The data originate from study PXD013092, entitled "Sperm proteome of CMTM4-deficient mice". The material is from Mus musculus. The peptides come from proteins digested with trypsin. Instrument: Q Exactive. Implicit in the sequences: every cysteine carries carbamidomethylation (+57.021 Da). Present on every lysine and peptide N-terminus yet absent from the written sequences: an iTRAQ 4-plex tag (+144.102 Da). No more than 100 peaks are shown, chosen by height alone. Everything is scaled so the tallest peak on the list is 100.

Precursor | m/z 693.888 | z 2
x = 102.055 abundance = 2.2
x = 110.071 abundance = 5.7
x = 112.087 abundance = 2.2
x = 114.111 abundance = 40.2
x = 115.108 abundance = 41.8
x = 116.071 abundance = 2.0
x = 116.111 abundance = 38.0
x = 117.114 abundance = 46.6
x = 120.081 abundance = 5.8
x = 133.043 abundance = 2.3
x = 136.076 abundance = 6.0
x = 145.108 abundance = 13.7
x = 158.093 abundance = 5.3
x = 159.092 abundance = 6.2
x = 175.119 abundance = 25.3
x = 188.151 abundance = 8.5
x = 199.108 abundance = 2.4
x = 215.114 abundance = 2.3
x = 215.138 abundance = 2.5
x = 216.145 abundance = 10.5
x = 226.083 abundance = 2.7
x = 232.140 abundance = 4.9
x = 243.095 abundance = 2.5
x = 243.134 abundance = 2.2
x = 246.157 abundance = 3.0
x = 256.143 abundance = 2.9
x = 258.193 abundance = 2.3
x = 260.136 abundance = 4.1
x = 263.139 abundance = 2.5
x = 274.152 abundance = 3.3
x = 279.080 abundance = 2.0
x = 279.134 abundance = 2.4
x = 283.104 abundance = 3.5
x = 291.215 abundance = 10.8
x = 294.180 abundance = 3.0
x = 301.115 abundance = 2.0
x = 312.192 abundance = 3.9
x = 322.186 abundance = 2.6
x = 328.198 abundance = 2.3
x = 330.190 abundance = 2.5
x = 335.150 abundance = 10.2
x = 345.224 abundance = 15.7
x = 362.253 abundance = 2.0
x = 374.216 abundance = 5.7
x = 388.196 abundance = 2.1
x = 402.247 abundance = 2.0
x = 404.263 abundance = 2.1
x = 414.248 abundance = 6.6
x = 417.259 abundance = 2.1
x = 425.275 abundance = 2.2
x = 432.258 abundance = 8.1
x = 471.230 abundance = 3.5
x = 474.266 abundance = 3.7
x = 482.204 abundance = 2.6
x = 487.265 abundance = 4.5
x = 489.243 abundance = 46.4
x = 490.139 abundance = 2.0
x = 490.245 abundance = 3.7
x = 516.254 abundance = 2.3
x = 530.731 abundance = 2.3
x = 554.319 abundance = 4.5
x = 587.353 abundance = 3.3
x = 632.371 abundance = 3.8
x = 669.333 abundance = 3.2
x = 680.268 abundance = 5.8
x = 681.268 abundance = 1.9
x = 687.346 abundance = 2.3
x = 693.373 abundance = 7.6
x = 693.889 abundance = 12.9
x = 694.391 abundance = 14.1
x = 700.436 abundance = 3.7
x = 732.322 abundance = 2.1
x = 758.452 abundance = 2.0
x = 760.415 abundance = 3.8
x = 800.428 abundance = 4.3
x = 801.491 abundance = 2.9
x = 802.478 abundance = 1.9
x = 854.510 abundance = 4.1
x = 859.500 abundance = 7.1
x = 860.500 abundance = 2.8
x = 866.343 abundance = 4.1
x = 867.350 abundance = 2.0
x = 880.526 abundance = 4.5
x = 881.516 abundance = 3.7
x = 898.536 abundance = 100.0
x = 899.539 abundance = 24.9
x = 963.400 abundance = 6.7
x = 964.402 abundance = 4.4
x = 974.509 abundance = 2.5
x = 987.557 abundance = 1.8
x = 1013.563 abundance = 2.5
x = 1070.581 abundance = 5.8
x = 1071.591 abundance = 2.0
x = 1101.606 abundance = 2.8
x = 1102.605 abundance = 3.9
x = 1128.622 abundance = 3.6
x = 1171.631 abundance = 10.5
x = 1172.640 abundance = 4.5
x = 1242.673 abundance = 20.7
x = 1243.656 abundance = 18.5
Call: ATGDPTLLELGR (secure, 99%)
PTMs: only the fixed ones
Formula: C57[13C]3H103N16[15N]O20
Monoisotopic mass: 1385.7636 Da
Backbone bonds with an ion: 11 of 11
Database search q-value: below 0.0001
Protein match: ER degradation-enhancing alpha-mannosidase-like protein 2 (Edem2, Q8BJT9)
Position in protein: 383-394
Order not shown by the fragments: none
Peak identities:
y8: 898.536
reporter: 117.114
b4: 489.243
reporter: 115.108
reporter: 114.111
reporter: 116.111
y1: 175.119
y8 isotope: 899.539
y3: 345.224
p++ isotope: 694.391
tag ion: 145.108
p++: 693.889
b1: 216.145
y11: 1171.631
a1: 188.151
y10: 1070.581
b3: 374.216
y1-NH3: 158.093
y2: 232.140
y11 isotope: 1172.640
y8-H2O: 880.526
int PTLLE: 554.319
b7: 800.428
int PTL: 312.192
y4: 474.266
y8-NH3: 881.516
y6: 700.436
b4 isotope: 490.245
b4-H2O: 471.230
y5: 587.353
b6-H2O: 669.333
int PTL-H2O: 294.180
y7: 801.491
int TL: 215.138
y9: 1013.563
int PT: 199.108
y2-NH3: 215.114
y3-NH3: 328.198
b6: 687.346
imm(E): 102.055
int PTLL: 425.275
imm(R-NH3): 112.087
int LE: 243.134
y10 isotope: 1071.591